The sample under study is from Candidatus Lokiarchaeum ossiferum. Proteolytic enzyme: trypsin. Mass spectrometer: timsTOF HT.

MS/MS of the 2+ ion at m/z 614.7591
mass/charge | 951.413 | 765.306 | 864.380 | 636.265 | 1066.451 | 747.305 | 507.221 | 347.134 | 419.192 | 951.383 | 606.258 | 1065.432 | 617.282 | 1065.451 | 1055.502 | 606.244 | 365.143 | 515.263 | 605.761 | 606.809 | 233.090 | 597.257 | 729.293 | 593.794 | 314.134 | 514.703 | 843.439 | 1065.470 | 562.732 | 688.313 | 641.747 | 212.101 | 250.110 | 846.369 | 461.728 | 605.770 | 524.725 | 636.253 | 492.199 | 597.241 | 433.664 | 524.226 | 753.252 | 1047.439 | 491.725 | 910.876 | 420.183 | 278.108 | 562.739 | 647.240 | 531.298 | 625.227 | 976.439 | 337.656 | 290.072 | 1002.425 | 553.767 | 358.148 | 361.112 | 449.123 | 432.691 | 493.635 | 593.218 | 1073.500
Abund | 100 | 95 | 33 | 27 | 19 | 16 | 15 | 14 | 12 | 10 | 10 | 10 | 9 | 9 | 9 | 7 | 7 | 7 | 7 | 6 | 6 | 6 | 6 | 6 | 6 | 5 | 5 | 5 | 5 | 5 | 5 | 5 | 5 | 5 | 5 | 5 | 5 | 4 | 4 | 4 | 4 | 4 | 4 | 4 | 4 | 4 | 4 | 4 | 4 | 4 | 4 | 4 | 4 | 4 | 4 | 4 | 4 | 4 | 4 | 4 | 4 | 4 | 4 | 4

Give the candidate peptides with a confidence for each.
YNSVEEC[+57.0215]EAK
Reliability: confident, 99%
Close rivals: none

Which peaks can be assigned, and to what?
b3-H2O 347.134 | b3 365.143 | y7^2 432.691 | y4 507.221 | y9-H2O^2 524.226 | y9-H2O^2 isotope 524.725 | precursor-H2O^2 605.761 | precursor-NH3^2 606.244 | y5 636.265 | y6-H2O 747.305 | y6 765.306 | y7-H2O 846.369 | y7 864.380 | y8 951.413 | y9-H2O 1047.439 | y9 1065.451

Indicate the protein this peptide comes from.
Gfo/Idh/MocA-like oxidoreductase N-terminal domain-containing protein (NEF87_004344, A0ABY6I026), residues 47 to 56.

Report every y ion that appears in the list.
y4, y5, y6, y7, y8 and y9.

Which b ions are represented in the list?
b3.